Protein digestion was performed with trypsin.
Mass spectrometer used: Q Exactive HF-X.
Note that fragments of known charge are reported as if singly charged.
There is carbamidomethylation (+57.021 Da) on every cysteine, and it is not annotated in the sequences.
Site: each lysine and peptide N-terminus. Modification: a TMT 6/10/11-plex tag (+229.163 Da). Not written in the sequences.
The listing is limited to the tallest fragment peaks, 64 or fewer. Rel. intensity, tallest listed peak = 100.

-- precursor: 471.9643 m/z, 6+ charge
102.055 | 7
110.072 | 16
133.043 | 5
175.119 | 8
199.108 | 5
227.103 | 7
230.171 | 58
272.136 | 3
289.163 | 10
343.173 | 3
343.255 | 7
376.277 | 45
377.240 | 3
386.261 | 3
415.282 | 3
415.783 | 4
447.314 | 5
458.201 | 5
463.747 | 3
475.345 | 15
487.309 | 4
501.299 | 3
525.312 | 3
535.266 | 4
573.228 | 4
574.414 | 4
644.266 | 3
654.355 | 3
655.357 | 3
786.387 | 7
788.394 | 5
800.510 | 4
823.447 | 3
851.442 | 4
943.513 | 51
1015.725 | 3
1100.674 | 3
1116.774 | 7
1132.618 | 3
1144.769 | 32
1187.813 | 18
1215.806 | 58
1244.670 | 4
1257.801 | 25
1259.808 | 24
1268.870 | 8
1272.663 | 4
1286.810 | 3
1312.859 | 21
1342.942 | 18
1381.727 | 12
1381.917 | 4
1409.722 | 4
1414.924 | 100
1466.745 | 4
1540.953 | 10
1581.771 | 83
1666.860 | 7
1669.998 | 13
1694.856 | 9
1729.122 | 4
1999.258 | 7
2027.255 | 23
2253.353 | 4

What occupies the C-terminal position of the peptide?
Residue: lysine (K).

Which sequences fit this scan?
AKKEAPPMEKPEVVK
Match confidence: secure, 99%

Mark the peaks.
E immonium	102.055
whole tag	230.171
y1	376.277
y2	475.345
y3	574.414
y5	800.510
b3	1015.725
a4	1116.774
b4	1144.769
a5	1187.813
b5	1215.806
y7	1286.810
b6	1312.859
b8	1540.953
b9	1669.998
a10	1999.258
b10	2027.255
b12	2253.353

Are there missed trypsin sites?
Yes; the enzyme missed 2, after K2 and K3.

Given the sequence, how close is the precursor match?
With a calculated m/z of 471.9644, the error comes to -0.2 ppm.

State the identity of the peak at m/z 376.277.
m/z 376.277 is labelled y1, which refers to the last residue (K), charge 1+.